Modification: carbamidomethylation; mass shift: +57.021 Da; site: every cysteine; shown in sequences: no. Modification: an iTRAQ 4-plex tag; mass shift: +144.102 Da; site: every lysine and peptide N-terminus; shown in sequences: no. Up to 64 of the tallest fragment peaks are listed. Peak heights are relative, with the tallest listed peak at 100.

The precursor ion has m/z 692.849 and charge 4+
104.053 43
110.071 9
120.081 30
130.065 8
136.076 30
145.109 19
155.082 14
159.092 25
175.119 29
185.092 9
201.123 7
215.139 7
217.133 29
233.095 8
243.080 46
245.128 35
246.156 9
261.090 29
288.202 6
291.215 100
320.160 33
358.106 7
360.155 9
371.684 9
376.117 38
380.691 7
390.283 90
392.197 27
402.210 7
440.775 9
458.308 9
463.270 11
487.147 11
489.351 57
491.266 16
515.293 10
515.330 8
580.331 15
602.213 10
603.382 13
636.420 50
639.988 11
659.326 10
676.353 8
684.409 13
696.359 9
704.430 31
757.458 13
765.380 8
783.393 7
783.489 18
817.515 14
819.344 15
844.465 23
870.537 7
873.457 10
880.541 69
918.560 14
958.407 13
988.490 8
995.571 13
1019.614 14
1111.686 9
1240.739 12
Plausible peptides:
  TFHETLNCCGSNALTTLTTTILR: 99%
PTMs: only the fixed ones; Share of listed intensity explained: 18%; Bonds covered: 11 of 22; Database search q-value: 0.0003; Species: Mus musculus; Observed mass: 2767.367 Da
Labelled peaks:
175.119,y1+
288.202,y2+
603.382,y5+
704.430,y6+
817.515,y7+
918.560,y8+
1019.614,y9+
246.156,b1+
659.326,b4+
380.691,b5++
873.457,b6+
371.684,b5-H2O++
110.071,imm. H
120.081,imm. F
145.109,whole tag

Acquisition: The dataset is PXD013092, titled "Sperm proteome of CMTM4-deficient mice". Species of origin: Mus musculus. The digest was prepared with trypsin. MS/MS acquired on Q Exactive.